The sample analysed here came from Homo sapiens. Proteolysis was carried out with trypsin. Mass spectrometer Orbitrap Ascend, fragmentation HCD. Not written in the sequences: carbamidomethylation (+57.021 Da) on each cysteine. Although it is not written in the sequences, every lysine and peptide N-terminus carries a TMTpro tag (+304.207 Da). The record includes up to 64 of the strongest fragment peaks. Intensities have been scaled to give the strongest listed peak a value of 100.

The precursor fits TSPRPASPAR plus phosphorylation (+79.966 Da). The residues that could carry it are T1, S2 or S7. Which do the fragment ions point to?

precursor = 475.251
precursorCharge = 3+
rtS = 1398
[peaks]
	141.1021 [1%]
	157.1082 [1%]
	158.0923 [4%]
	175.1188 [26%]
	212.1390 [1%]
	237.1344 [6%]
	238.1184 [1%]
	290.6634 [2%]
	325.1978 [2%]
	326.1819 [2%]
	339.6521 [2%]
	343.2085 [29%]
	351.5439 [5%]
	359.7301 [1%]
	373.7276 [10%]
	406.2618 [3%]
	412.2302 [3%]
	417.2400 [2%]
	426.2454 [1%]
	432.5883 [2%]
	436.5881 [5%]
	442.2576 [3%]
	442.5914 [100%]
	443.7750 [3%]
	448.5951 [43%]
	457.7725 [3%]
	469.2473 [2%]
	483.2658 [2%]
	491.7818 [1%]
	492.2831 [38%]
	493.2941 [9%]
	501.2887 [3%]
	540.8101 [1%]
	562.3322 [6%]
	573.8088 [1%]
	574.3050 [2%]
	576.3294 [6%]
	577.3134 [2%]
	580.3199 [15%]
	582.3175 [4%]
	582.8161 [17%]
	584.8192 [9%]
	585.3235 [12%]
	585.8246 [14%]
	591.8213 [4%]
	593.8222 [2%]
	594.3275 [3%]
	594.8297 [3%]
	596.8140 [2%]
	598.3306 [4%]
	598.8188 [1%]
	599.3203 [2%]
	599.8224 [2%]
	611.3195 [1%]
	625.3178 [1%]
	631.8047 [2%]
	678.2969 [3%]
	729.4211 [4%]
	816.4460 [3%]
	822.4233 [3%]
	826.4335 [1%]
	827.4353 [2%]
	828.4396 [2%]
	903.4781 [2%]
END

The observation of b4^2 at 373.7276, b6^2 at 457.7725 and b2 at 493.2941 is consistent with S7 and inconsistent with S2. Supporting ion data: b4^2 at 373.7276, b6^2 at 457.7725 and b2 at 493.2941. Fit: S7, not T1. Site = S7; peptide = TSPRPAS[Phospho]PAR.

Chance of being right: 99%
Peak annotations: y1-18 at 157.11, y1-17 at 158.09, y1 at 175.12, y6-98^2 at 290.66, y3-18 at 325.20, y3-17 at 326.18, y6^2 at 339.65, y3 at 343.21, b4^2 at 373.73, b1 at 406.26, y4-98 at 412.23, y8-98^2 at 417.24, p-98^3 at 442.59, b6^2 at 457.77, p-18^3 at 469.25, y5-98 at 483.27, b7-98^2 at 492.28, b2 at 493.29, b8-98^2 at 540.81, b9-98^2 at 576.33, y6-98 at 580.32, b9^2 at 625.32, y6 at 678.30, b4-17 at 729.42